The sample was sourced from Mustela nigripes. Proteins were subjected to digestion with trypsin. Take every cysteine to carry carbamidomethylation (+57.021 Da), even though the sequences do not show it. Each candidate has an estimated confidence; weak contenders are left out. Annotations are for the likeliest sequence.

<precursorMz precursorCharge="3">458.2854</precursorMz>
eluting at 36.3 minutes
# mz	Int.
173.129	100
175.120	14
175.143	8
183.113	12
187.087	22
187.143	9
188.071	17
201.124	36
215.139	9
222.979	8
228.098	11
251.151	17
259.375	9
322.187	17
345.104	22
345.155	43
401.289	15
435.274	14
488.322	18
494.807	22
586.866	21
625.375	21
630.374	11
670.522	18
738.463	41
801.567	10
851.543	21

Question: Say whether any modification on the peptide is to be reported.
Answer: No, nothing to report.

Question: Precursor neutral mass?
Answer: 1371.834 Da [(m/z − 1.00728) × 3].

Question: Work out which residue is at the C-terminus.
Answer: Arginine [R].

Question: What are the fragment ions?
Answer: 173.13 (a2) | 175.12 (y1) | 183.11 (b2-18) | 201.12 (b2) | 251.15 (int. LH) | 322.19 (int. ALH) | 435.27 (int. LALH) | 488.32 (y4) | 494.81 (y8^2+) | 586.87 (y10^2+) | 625.38 (y5) | 738.46 (y6) | 851.54 (y7)

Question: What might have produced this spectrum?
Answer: SLALHLLHTVLR
Match confidence: 99%

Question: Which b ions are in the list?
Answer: b2.

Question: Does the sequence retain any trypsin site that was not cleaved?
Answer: Missed sites: 0.

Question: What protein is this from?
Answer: Carboxylic ester hydrolase (CES5A, M3XWF1, Mustela putorius), residues 365 to 376; it is shared, with other genes numbering 1.

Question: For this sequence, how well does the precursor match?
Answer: theoretical_mz=458.2856; error=-0.5 ppm.